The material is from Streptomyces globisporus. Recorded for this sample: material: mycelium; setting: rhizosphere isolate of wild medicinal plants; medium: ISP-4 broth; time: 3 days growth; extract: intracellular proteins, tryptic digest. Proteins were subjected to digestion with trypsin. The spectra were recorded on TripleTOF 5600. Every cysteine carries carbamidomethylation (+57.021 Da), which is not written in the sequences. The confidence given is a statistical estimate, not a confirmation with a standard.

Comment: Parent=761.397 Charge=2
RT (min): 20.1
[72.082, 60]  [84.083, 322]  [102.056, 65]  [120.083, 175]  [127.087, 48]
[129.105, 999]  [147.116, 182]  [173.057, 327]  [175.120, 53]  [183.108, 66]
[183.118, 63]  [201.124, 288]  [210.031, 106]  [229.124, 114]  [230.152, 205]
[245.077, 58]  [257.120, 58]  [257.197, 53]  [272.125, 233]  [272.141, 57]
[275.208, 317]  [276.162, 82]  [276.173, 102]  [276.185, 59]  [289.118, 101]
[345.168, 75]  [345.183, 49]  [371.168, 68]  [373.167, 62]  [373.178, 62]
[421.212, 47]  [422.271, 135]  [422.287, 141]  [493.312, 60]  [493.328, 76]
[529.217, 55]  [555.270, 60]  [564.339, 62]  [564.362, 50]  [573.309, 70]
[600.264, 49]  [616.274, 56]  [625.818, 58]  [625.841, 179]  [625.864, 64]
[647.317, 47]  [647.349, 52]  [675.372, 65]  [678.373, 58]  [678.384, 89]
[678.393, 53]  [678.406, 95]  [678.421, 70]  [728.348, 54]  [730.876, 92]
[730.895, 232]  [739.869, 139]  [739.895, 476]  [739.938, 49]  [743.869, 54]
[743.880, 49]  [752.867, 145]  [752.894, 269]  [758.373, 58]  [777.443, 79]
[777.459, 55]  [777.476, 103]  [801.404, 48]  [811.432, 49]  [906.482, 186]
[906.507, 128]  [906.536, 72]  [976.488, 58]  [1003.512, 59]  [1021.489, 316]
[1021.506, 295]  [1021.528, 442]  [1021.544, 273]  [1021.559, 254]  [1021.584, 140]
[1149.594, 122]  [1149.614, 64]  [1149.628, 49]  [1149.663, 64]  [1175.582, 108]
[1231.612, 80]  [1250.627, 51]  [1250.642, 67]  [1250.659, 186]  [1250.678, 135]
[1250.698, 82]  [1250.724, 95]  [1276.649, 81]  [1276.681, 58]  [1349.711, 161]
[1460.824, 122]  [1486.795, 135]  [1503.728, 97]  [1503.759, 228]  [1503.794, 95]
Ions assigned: y2 at 275.208, y3 at 422.271, y4 at 493.312, y6 at 678.393, y7 at 777.459, y8 at 906.507, y9 at 1021.528, y10 at 1149.628, y11 at 1250.678, y11²⁺ at 625.841, y12²⁺ at 675.372, b1 at 173.057, b2 at 272.125, b3 at 373.167, y2-H2O at 257.197, y9-H2O at 1003.512, a3 at 345.183, parent-NH3²⁺ at 752.894, immonium V at 72.082, immonium E at 102.056, immonium F at 120.083
Peptide call: [Carbamyl]-EVTKDEVNAAFKK
Match confidence: 90%
Explained intensity: 24% | Bonds covered: 10 of 12 | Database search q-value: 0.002 | Precursor neutral mass: 1520.779 Da | Order taken from the database: N8-A9